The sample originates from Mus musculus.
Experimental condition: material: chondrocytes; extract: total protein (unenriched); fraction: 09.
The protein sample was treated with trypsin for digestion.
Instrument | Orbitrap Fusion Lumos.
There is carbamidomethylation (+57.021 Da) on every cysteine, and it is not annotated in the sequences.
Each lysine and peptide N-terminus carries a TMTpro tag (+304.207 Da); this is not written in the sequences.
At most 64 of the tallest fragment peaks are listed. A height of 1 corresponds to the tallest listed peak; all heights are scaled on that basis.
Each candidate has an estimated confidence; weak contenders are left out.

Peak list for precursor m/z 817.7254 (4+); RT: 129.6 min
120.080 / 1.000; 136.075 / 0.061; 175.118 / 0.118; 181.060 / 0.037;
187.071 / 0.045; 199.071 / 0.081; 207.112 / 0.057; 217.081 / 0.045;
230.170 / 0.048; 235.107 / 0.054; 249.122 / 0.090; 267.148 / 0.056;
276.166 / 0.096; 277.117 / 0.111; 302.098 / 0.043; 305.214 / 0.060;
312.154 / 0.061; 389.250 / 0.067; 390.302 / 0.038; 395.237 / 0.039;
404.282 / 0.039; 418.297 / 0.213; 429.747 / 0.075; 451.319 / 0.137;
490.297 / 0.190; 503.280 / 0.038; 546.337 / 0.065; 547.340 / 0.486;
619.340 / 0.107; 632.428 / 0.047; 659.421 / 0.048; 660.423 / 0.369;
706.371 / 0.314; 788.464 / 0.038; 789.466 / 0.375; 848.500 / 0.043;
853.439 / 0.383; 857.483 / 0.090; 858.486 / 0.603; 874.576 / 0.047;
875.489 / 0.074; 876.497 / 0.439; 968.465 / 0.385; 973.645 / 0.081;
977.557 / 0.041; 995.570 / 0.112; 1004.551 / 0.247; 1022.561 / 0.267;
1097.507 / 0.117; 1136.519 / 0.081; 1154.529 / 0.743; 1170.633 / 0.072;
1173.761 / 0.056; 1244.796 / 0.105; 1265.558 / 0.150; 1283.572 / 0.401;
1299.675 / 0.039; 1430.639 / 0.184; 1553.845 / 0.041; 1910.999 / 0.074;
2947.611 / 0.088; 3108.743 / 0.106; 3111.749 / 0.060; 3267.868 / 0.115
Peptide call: VDGDALMKDVEEIATVVVAKPR (confidence 0.90)
Modified residues: only the fixed ones | Calculated monoisotopic mass: 3266.8730 Da | Precursor error: -0.2 ppm | Share of listed intensity explained: 7% | Bonds covered: 8 of 21 | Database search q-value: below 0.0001 | Protein: Protein LLP homolog (Llph, Q9D945) | Protein positions: 35-56 | Taxon: Mus musculus
Annotation:
175.118  y_1
874.576  y_5
973.645  y_6
1173.761  y_8
1244.796  y_9
404.282  b_1
1553.845  b_9
1910.999  b_12
3267.868  parent
305.214  whole tag
Probable second peptide in the scan: IEIESFFEGEDFSETLTR (3+, m/z 818.41): y_2 276.166, y_3 389.250, y_4 490.297, b_2 547.340, y_5 619.340, b_3 660.423, y_6 706.371, b_4 789.466, y_7 853.439, b_5 876.497, y_8 968.465, y_9 1097.507, y_10 1154.529, b_7 1170.633, y_11 1283.572, b_8 1299.675, y_12 1430.639